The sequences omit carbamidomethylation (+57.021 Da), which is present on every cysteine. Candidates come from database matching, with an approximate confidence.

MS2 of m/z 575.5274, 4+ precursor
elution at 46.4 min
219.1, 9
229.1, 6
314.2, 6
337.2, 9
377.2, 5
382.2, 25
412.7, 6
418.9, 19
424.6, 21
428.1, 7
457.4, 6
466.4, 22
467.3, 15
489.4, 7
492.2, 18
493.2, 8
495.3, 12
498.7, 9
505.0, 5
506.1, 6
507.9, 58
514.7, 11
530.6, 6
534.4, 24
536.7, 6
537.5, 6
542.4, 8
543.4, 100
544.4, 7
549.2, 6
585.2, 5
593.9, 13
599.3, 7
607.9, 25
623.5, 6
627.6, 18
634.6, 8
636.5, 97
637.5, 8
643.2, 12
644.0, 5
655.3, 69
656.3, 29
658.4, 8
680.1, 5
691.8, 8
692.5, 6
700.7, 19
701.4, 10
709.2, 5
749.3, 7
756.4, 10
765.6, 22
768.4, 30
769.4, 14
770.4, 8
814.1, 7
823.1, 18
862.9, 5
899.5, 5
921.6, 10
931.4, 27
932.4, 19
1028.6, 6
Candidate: AKLDNLDEEWATEHASQVSR (prob. 0.99)
Molecular formula: C97H151N29O36
Calculated mass: 2298.0877 Da
Precursor mass error: -3.1 ppm
Cleavages seen: 8 of 19
Taxon: Mus musculus
Observed mass: 2298.080 Da
Residues whose order the peaks leave open: A1-N5, T12-S16, Q17-R20
Fragment annotation:
y(11)^3: 424.6
y(4): 489.4
y(9)^2: 507.9
b(9)^2: 514.7
y(10)-H2O^2: 534.4
b(5): 542.4
y(10)^2: 543.4
b(10)^2: 607.9
y(11)^2: 636.5
b(11)^2: 643.2
b(6): 655.3
b(6) iso1: 656.3
y(12)^2 or y(18)^3: 700.7
y(13)-H2O^2: 756.4
y(13)^2: 765.6
y(14)^2: 823.1
b(8): 899.5
b(9): 1028.6

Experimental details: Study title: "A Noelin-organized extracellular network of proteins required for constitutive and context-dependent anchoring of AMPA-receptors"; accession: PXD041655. The study covers Mus musculus and Rattus norvegicus. Sample details: method: Orbitrap Elite, nanoLC-MS/MS, CID top-10, positive; genotype: Noelin-1/2/3 triple knockout; treatment: affinity purification with anti-GluA1-4 antibody mix. Peptides were generated by digestion with trypsin. Precursor fragmentation: CID. The fragment scans are low resolution (about ±0.5 m/z).